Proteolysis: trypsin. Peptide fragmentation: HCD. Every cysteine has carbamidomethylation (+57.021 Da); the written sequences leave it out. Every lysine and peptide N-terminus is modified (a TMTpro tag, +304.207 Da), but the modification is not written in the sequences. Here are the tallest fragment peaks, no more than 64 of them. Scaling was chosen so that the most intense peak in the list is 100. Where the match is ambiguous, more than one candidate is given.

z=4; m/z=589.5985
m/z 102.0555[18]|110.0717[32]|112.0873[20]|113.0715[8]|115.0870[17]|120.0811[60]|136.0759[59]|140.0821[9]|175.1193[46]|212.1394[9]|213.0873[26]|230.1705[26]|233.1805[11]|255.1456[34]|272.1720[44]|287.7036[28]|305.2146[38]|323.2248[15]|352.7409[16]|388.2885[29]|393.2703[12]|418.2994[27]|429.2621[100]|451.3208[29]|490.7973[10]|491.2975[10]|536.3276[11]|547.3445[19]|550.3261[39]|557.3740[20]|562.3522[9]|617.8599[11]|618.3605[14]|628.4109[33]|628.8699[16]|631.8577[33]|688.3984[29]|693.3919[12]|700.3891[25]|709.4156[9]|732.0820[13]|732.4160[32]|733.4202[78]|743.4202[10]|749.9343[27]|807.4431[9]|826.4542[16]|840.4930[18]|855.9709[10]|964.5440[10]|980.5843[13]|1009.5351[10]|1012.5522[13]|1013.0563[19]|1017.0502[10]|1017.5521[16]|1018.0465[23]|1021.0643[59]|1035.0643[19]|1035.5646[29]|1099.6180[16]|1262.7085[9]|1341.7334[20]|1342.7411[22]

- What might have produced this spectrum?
  #1 LRAPDLEYLFEKPR	99%

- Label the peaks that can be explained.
  175.1193 y1 +R
272.1720 y2 +P
352.7409 y3++ +K
980.5843 y5 +FE
490.7973 y5++
547.3445 y6++ +L
628.8699 y7++ +Y
693.3919 y8++ +E
749.9343 y9++ +L
807.4431 y10++ +D
855.9709 y11++ +P
418.2994 b1 +L
287.7036 b2++ +R
323.2248 b3++ +A
429.2621 b5++ +PD
550.3261 b7++ +LE
1262.7085 b8 +Y
631.8577 b8++
688.3984 b9++ +L
826.4542 b11++ +FE
255.1456 y2-NH3
557.3740 b2-NH3
628.4109 b3-NH3
840.4930 b5-NH3
213.0873 internal PD
562.3522 internal EK
102.0555 immonium E
112.0873 immonium R-NH3
120.0811 immonium F
136.0759 immonium Y
305.2146 whole tag
491.2975 y5++ isotope

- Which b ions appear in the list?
  b1, b2, b3, b5, b7, b8, b9 and b11.